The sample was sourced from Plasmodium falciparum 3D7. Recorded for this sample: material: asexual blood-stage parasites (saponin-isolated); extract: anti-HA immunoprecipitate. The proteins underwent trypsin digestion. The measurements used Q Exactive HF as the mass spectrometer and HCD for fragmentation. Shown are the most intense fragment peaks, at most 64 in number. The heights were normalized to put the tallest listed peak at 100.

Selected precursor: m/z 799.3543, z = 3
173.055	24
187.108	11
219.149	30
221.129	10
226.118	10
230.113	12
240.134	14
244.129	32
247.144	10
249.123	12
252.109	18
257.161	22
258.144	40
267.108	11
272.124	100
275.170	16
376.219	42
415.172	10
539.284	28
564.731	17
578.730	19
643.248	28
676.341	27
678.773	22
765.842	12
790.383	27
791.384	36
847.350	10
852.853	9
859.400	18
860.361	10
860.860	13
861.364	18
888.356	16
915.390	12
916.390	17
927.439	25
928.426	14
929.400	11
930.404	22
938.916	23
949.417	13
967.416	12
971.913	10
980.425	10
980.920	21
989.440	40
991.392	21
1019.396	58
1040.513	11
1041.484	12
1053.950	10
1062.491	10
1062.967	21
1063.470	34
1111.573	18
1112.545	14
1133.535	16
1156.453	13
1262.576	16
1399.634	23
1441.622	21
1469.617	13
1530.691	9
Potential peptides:
  GDVFTC[Carbamidomethyl]SVMHEALHNHYTQK and a sodium ion in place of a proton (+21.982 Da), position not fixed by the fragments [0.90]
Neutral mass: 2395.041 Da
Labelled peaks: {"272.124": "b3", "376.219": "y3", "258.144": "y2-NH3", "989.440": "y16^2", "1063.470": "y17^2 M+1", "244.129": "a3", "219.149": "VF-CO internal", "643.248": "b11^2", "539.284": "y4", "790.383": "y6", "676.341": "y5", "927.439": "y7", "173.055": "b2", "1399.634": "y11", "938.916": "y15^2", "257.161": "y2-H2O", "930.404": "y15-NH3^2", "678.773": "b12^2", "980.920": "y16-NH3^2", "1441.622": "a13", "1062.967": "y17^2", "252.109": "HN internal", "1111.573": "y9", "861.364": "b15^2 M+1", "275.170": "y2", "1262.576": "y10", "1469.617": "b13", "860.860": "b15^2", "765.842": "y12^2", "249.123": "FT internal", "230.113": "TQ internal", "929.400": "b16^2", "1040.513": "y8", "187.108": "SV internal", "247.144": "VF internal", "221.129": "FT-CO internal", "980.425": "y16-H2O^2", "415.172": "NHY internal", "1053.950": "y17-H2O^2", "1530.691": "y12"}